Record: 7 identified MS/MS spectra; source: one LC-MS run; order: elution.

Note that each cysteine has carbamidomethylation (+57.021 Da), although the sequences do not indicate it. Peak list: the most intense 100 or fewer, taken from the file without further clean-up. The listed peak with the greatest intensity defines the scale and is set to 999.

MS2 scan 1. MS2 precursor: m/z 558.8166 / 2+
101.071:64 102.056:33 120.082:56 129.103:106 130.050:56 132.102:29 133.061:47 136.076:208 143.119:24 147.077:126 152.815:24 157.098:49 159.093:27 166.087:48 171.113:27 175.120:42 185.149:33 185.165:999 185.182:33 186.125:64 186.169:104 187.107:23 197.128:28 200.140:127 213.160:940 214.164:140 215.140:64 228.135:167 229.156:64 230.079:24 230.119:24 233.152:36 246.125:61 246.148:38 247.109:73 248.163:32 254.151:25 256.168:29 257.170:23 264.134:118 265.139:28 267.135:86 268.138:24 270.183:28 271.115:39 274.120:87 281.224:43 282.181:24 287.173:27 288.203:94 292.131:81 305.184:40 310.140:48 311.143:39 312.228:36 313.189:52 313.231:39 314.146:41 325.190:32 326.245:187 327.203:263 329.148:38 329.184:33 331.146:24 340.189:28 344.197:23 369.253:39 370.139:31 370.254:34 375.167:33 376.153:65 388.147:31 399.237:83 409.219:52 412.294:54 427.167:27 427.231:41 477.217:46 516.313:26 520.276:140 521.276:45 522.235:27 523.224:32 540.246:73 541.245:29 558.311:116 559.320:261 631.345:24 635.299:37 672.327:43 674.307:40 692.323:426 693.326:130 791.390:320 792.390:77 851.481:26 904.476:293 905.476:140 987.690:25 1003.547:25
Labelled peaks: 248.163 y(2), 305.184 y(3), 520.276 y(6), 635.299 y(7), 692.323 y(8), 791.390 y(9), 904.476 y(10), 1003.547 y(11), 213.160 b(2), 326.245 b(3), 102.056 y(1)-H2O, 287.173 y(3)-H2O, 674.307 y(8)-H2O, 185.165 a(2), 129.103 int. VG-CO, 157.098 int. VG, 186.125 int. GK, 230.079 int. GDG, 270.183 int. IVG, 312.228 int. VIV, 329.148 int. VGDG, 344.197 int. GTGK, 369.253 int. VIVG, 186.169 a(2) 13C, 214.164 b(2) 13C, 521.276 y(6) 13C, 693.326 y(8) 13C, 792.390 y(9) 13C, 905.476 y(10) 13C
Matches:
- LVIVGDGGTGKT (prob. 0.99)
Mods: none
Molecular formula: C48H85N13O17
Calculated mass: 1115.6186 Da
From protein: GTP-binding nuclear protein (MARPO_0055s0058, A0A2R6WVA3)

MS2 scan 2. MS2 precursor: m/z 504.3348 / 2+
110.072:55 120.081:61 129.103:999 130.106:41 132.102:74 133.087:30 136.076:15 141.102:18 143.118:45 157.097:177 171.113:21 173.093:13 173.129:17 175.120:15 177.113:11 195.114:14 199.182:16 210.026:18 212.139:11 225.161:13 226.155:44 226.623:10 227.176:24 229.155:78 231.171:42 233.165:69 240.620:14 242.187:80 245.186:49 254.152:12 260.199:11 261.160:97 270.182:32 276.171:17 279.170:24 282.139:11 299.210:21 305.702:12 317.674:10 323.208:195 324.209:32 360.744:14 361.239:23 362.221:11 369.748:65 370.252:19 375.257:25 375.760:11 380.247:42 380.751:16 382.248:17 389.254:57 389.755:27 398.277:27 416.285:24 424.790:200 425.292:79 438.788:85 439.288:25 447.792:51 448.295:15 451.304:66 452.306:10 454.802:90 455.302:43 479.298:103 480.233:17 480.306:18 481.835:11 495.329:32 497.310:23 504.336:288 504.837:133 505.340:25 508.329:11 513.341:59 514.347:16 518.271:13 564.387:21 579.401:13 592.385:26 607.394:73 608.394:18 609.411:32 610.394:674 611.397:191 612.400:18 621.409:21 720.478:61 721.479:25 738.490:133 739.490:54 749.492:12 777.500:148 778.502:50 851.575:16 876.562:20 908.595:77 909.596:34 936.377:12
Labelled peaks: 132.102 y(1), 231.171 y(2), 416.285 y(4), 513.341 y(5), 610.394 y(6), 305.702 y(6)++, 738.490 y(7), 369.748 y(7)++, 851.575 y(8), 908.595 y(9), 454.802 y(9)++, 157.097 b(2), 270.182 b(3), 398.277 b(4), 495.329 b(5), 592.385 b(6), 720.478 b(7), 360.744 b(7)++, 777.500 b(8), 389.254 b(8)++, 876.562 b(9), 438.788 b(9)++, 361.239 y(7)-NH3++, 380.247 b(8)-H2O++, 129.103 a(2), 242.187 a(3), 564.387 a(6), 504.336 p++, 143.118 int. GI-CO, 171.113 int. GI, 195.114 int. PP, 226.155 int. KP, 299.210 int. GIK, 323.208 int. KPP, 382.248 int. PKGV, 451.304 int. KPPK, 479.298 int. PPKGV, 130.106 a(2) 13C, 324.209 int. KPP 13C, 370.252 y(7)++ 13C, 380.751 b(8)-H2O++ 13C, 389.755 b(8)++ 13C, 439.288 b(9)++ 13C, 452.306 int. KPPK 13C, 455.302 y(9)++ 13C, 480.306 int. PPKGV 13C, 504.837 p++ 13C, 505.340 p++ 13C2, 514.347 y(5) 13C, 611.397 y(6) 13C, 612.400 y(6) 13C2, 721.479 b(7) 13C, 739.490 y(7) 13C, 778.502 b(8) 13C, 909.596 y(9) 13C
Matches:
- VGIKPPKGVL (prob. 0.99)
Mods: none
Molecular formula: C48H86N12O11
Calculated mass: 1006.6539 Da

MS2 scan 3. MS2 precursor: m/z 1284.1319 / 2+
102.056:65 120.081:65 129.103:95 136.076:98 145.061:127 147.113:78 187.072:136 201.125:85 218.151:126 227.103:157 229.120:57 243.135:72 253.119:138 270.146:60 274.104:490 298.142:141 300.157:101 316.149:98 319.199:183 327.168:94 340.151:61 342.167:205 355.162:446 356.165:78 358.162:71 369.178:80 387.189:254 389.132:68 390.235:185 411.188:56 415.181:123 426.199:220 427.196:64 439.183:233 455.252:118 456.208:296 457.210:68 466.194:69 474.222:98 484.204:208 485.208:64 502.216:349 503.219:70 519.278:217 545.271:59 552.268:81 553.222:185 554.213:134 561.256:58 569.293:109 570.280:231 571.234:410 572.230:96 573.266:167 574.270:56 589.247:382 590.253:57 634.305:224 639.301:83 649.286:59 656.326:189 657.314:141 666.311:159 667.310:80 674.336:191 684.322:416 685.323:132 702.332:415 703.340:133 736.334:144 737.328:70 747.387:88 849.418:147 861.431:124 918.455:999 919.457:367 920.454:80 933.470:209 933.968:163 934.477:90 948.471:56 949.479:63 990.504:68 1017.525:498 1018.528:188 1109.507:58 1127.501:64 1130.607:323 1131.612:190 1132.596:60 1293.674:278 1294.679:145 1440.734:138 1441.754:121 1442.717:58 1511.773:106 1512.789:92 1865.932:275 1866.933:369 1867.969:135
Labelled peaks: 147.113 y(1), 218.151 y(2), 319.199 y(3), 390.235 y(4), 519.278 y(5), 634.305 y(6), 747.387 y(7), 861.431 y(8), 918.455 y(9), 1017.525 y(10), 1130.607 y(11), 1293.674 y(12), 1440.734 y(13), 1511.773 y(14), 1865.932 y(17), 933.470 y(17)++, 145.061 b(2), 274.104 b(3), 387.189 b(4), 502.216 b(5), 589.247 b(6), 702.332 b(7), 129.103 y(1)-H2O, 201.125 y(2)-NH3, 369.178 b(4)-H2O, 484.204 b(5)-H2O, 571.234 b(6)-H2O, 684.322 b(7)-H2O, 1109.507 b(11)-H2O, 474.222 a(5), 561.256 a(6), 674.336 a(7), 187.072 int. GE, 227.103 int. PE, 229.120 int. LD, 243.135 int. EL, 298.142 int. LDS-H2O, 300.157 int. GEL, 316.149 int. LDS, 340.151 int. ELD-H2O, 355.162 int. PEQ, 358.162 int. ELD, 415.181 int. GELD, 426.199 int. PEQA, 573.266 int. PEQAF, 736.334 int. PEQAFY, 102.056 E immonium, 120.081 F immonium, 136.076 Y immonium, 356.165 int. PEQ 13C, 485.208 b(5)-H2O 13C, 503.219 b(5) 13C, 574.270 int. PEQAF 13C, 590.253 b(6) 13C, 685.323 b(7)-H2O 13C, 703.340 b(7) 13C, 919.457 y(9) 13C, 920.454 y(9) 13C2, 933.968 y(17)++ 13C, 934.477 y(17)++ 13C2, 1018.528 y(10) 13C, 1131.612 y(11) 13C, 1294.679 y(12) 13C, 1512.789 y(14) 13C, 1866.933 y(17) 13C
Matches:
- SGELDSLPEQAFYLVGNIDEATAK (prob. 0.99)
Mods: none
Molecular formula: C113H175N27O41
Calculated mass: 2566.2439 Da
From protein: ATP synthase subunit beta, chloroplastic (atpB, P06284)

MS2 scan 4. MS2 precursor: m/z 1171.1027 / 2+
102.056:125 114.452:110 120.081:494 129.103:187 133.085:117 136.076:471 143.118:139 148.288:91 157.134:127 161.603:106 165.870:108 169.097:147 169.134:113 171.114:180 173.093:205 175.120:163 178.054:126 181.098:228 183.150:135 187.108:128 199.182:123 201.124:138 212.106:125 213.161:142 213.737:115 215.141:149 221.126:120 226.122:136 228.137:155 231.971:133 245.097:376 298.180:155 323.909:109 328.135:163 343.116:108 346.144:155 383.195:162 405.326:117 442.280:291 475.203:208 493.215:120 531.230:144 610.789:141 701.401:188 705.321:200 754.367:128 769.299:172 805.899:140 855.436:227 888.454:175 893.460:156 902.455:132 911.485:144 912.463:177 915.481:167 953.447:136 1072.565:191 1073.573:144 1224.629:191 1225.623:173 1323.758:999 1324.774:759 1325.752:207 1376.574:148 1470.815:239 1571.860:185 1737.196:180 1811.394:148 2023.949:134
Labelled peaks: 175.120 y(1), 701.401 y(6), 915.481 y(8), 1323.758 y(12), 1470.815 y(13), 1571.860 y(14), 245.097 b(2), 346.144 b(3), 493.215 b(4), 181.098 b(2)-CH4SO, 328.135 b(3)-H2O, 475.203 b(4)-H2O, 705.321 b(6)-CH4SO, 953.447 b(8)-CH4SO, 102.056 E immonium, 120.081 F immonium
Matches:
- M[Oxidation]PTFFETFPVVLVDEQGIVR via the M+1 peak (prob. 0.90)
Mods: oxidation on M1
Molecular formula: C109H166N24O31S
Calculated mass: 2339.1872 Da
From protein: Photosystem II CP47 reaction center protein (psbB, P06412)

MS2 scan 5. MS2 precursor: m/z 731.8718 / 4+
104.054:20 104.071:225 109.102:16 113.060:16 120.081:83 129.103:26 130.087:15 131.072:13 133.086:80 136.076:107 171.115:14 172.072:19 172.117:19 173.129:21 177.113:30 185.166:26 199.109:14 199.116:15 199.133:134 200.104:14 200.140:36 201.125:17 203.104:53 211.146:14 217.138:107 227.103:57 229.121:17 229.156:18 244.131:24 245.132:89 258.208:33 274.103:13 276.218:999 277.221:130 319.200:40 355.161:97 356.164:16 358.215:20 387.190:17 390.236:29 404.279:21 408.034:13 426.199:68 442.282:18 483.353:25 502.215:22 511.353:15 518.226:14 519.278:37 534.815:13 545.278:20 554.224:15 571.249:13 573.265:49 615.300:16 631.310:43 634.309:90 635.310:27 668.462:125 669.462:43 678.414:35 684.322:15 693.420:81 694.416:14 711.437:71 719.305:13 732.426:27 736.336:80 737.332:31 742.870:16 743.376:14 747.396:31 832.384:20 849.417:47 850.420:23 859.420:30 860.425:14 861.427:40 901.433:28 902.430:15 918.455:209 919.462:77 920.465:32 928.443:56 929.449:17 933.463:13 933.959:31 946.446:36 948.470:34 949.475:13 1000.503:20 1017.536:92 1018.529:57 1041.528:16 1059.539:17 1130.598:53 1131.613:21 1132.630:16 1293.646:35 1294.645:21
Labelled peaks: 319.200 y(3), 390.236 y(4), 519.278 y(5), 634.309 y(6), 747.396 y(7), 861.427 y(8), 918.455 y(9), 1017.536 y(10), 1130.598 y(11), 1293.646 y(12), 933.463 y(17)++, 245.132 b(2), 358.215 b(3), 631.310 b(6), 859.420 b(8), 946.446 b(9), 1059.539 b(10), 129.103 y(1)-H2O, 130.087 y(1)-NH3, 200.140 y(2)-H2O, 201.125 y(2)-NH3, 901.433 y(9)-NH3, 1000.503 y(10)-NH3, 928.443 b(9)-H2O, 1041.528 b(10)-H2O, 217.138 a(2), 244.131 int. ATA, 274.103 int. SGE, 355.161 int. PEQ, 387.190 int. LSGE, 426.199 int. PEQA, 573.265 int. PEQAF, 104.054 M immonium, 120.081 F immonium, 136.076 Y immonium, 356.164 int. PEQ 13C, 635.310 y(6) 13C, 860.425 b(8) 13C, 902.430 y(9)-NH3 13C, 919.462 y(9) 13C, 920.465 y(9) 13C2, 929.449 b(9)-H2O 13C, 1294.645 y(12) 13C
Matches:
- MILSGELDSLPEQAFYLVGNIDEATAK (prob. 0.99)
Mods: none
Molecular formula: C130H206N30O44S
Calculated mass: 2923.4525 Da
From protein: ATP synthase subunit beta, chloroplastic (atpB, P06284)

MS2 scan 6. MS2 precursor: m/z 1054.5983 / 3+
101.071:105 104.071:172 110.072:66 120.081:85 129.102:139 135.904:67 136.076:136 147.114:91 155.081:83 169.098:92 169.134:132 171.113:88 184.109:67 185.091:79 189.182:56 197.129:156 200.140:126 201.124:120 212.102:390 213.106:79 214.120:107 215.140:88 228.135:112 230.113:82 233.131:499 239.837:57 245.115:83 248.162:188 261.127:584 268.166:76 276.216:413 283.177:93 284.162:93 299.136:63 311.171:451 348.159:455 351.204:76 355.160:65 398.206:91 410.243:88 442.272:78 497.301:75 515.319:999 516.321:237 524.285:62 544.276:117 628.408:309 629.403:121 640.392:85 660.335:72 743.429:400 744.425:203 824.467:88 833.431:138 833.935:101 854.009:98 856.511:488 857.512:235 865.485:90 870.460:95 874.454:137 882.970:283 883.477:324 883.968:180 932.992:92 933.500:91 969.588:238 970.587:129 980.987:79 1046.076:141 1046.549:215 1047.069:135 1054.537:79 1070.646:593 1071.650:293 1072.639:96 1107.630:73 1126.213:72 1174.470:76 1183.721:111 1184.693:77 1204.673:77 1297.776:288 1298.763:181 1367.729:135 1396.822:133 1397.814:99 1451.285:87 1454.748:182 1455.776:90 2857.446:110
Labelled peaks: 147.114 y(1), 248.162 y(2), 515.319 y(5), 628.408 y(6), 743.429 y(7), 856.511 y(8), 969.588 y(9), 1070.646 y(10), 1183.721 y(11), 1297.776 y(12), 1396.822 y(13), 854.009 y(16)++, 261.127 b(2), 348.159 b(3), 544.276 b(5), 1204.673 b(11), 1367.729 b(12), 1454.748 b(13), 833.431 b(15)++, 882.970 b(16)++, 1046.076 b(19)++, 129.102 y(1)-H2O, 201.124 y(4)-NH3++, 497.301 y(5)-H2O, 640.392 y(12)-H2O++, 197.129 b(2)-CH4SO, 284.162 b(3)-CH4SO, 874.454 b(16)-NH3++, 233.131 a(2), 155.081 int. PG, 171.113 int. GL, 184.109 int. PN-CO, 185.091 int. SP, 200.140 int. NL-CO, 212.102 int. PN, 214.120 int. NV, 215.140 int. LT, 228.135 int. NL, 268.166 int. LPG, 299.136 int. SPN, 311.171 int. PNV, 398.206 int. SPNV, 524.285 int. PNVVN, 110.072 H immonium, 136.076 Y immonium, 213.106 int. PN 13C, 516.321 y(5) 13C, 833.935 b(15)++ 13C, 857.512 y(8) 13C, 883.477 b(16)++ 13C, 970.587 y(9) 13C, 1071.650 y(10) 13C, 1397.814 y(13) 13C
Matches:
- M[Oxidation]ISPVPIHLSIYSPNVVNLTLIDLPGLTK via the M+1 peak (prob. 0.99)
Mods: oxidation on M1
Molecular formula: C146H242N34O41S
Calculated mass: 3159.7617 Da

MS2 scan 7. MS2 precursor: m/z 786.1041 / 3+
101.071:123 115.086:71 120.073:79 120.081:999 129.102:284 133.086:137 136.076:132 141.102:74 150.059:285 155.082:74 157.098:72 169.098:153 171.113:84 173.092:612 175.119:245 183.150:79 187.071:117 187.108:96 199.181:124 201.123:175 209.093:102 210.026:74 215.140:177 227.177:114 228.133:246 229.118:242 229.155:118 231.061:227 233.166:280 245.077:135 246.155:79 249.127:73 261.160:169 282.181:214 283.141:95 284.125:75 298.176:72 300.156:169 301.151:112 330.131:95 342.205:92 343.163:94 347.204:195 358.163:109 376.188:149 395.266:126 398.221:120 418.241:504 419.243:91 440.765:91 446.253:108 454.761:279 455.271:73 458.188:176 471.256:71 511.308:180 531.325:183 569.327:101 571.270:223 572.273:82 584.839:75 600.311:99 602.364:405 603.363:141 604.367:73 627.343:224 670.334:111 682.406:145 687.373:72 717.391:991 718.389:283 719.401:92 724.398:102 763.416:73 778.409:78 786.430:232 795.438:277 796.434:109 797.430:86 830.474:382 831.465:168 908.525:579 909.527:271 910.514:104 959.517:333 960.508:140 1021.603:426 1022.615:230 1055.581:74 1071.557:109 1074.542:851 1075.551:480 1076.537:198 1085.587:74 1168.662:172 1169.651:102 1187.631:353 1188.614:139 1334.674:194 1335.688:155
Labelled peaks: 175.119 y(1), 246.155 y(2), 347.204 y(3), 418.241 y(4), 531.325 y(5), 602.364 y(6), 717.391 y(7), 830.474 y(8), 959.517 y(9), 1074.542 y(10), 1187.631 y(11), 1334.674 y(12), 627.343 b(6), 724.398 b(7), 795.438 b(8), 398.221 b(8)++, 908.525 b(9), 454.761 b(9)++, 1021.603 b(10), 511.308 b(10)++, 1168.662 b(11), 584.839 b(11)++, 763.416 b(14)++, 1055.581 b(20)++, 471.256 y(9)-H2O++, 778.409 b(8)-NH3, 446.253 b(9)-NH3++, 141.102 int. AP-CO, 155.082 int. AT-H2O, 169.098 int. AP, 173.092 int. AT, 187.071 int. DA, 199.181 int. II-CO, 201.123 int. ID-CO, 227.177 int. II, 229.118 int. ID, 233.166 int. IF-CO, 245.077 int. DE, 261.160 int. IF, 282.181 int. PAI, 283.141 int. NAP, 300.156 int. IDA, 358.163 int. IDE, 376.188 int. FID, 395.266 int. PAII, 120.081 F immonium, 419.243 y(4) 13C, 603.363 y(6) 13C, 604.367 y(6) 13C2, 718.389 y(7) 13C, 796.434 b(8) 13C, 909.527 b(9) 13C, 1022.615 b(10) 13C, 1075.551 y(10) 13C, 1335.688 y(12) 13C
Matches:
- LAKENAPAIIFIDEIDAIATAR via the M+1 peak (prob. 0.99)
Mods: none
Molecular formula: C106H175N27O33
Calculated mass: 2354.2846 Da
From protein: 26S proteasome regulatory subunit 6B homolog (AXG93_3310s1180, A0A176W110)

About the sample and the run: This sample is of Marchantia polymorpha origin. The study sets up miniTurbo-based proximity biotin labelling in the liverwort Marchantia polymorpha, using the plasma membrane SNARE proteins MpSYP12A and MpSYP13B as baits. Streptavidin pulldowns are compared with a Myc co-immunoprecipitation approach to identify candidate interactors of each SNARE. Cleaved with trypsin. Mass spectrometer: Q Exactive. Fragmentation method: HCD.